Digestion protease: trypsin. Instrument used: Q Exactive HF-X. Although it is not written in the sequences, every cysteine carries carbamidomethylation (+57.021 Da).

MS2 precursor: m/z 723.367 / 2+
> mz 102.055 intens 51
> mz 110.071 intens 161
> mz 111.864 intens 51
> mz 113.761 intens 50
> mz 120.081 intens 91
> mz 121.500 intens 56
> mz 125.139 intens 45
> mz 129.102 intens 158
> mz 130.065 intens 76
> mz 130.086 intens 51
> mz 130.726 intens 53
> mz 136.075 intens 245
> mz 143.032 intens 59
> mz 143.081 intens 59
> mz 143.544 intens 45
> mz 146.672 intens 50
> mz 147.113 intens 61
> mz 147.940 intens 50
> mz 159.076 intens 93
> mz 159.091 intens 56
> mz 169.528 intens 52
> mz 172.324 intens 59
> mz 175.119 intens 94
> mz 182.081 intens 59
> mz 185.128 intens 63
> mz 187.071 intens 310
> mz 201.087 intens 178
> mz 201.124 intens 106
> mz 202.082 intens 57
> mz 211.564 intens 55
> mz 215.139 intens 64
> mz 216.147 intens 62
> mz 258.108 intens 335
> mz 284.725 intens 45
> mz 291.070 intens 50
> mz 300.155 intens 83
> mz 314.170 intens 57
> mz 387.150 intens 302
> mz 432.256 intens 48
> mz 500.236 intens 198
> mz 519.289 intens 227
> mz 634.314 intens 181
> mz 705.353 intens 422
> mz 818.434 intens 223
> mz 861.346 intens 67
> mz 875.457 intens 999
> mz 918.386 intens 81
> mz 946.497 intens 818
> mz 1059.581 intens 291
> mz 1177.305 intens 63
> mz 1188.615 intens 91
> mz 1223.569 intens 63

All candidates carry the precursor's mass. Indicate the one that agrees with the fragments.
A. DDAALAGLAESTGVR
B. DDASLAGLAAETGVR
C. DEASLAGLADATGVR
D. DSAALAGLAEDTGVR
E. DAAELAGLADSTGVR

DAAELAGLADSTGVR, listed as E. Number of matched b and y ions: 3 for A, 2 for B, 2 for C, 2 for D and 14 for E.

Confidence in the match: high, 99%
Ion assignments: 102.055 [immonium E]; 143.081 [int AA]; 159.076 [a2]; 175.119 [y1]; 185.128 [int LA]; 187.071 [b2]; 201.087 [int AE]; 258.108 [b3]; 300.155 [int LAD]; 314.170 [int AEL]; 387.150 [b4]; 432.256 [y4]; 500.236 [b5]; 519.289 [y5]; 634.314 [y6]; 705.353 [y7]; 818.434 [y8]; 875.457 [y9]; 946.497 [y10]; 1059.581 [y11]; 1188.615 [y12]